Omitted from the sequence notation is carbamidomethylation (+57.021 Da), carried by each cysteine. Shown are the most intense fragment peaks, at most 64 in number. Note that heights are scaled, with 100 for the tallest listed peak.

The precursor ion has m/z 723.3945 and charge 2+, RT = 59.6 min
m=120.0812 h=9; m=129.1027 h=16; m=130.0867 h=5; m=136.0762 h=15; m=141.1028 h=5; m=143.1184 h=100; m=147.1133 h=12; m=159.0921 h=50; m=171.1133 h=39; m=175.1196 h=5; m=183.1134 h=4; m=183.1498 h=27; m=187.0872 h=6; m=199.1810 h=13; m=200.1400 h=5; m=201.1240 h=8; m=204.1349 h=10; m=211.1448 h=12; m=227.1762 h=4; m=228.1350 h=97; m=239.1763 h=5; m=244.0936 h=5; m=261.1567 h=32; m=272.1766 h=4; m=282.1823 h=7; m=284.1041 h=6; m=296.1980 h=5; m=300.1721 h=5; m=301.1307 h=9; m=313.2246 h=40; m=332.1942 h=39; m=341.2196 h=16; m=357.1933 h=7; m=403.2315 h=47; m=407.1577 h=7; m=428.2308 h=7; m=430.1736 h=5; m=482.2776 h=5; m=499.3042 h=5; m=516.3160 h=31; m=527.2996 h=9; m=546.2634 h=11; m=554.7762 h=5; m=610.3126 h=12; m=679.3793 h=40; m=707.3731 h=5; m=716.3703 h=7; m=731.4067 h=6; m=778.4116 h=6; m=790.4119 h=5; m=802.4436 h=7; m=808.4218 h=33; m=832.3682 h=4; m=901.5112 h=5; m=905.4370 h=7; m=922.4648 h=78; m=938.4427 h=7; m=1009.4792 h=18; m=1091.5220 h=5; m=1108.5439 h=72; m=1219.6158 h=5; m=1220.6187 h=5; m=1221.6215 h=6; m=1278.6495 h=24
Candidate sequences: {"LLPIACAGFDIQK": "90%"}
Mods: only the fixed ones; Monoisotopic mass: 1444.7748 Da; Precursor mass error: -0.3 ppm; Matched intensity: 11%; Cleavages seen: 6 of 12; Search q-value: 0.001; Precursor neutral mass: 1444.774 Da; Specificity: one end was not made by the enzyme
Fragment assignments: 120.0812 = immonium F, 129.1027 = y1-H2O, 130.0867 = y1-NH3, 147.1133 = y1, 199.1810 = a2, 227.1762 = b2, 610.3126 = y11++, 707.3731 = y6, 778.4116 = y7, 938.4427 = y8, 1009.4792 = y9, 1219.6158 = y11, 1220.6187 = y11 isotope, 1221.6215 = y11 2nd isotope

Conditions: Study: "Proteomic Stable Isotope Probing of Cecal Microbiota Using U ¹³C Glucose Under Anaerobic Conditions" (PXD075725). Proteins extracted from anaerobic cultures, FASP trypsin digestion (30 kDa filters), desalted; 1 µg peptides on XSelect CSH C18 nanoLC, 90 min gradient, Orbitrap Fusion DDA, HCD MS2 at 30,000 resolution, 5 m/z isolation window. Experimental condition: organism: mouse cecal microbiota; treatment: 100% U-13C glucose labelling; medium: deoxygenated M9 medium with 0.3 g/L sodium thioglycolate; setting: anaerobic incubation. Cleavage enzyme: trypsin. Fragmentation: HCD; instrument: Orbitrap Fusion Lumos.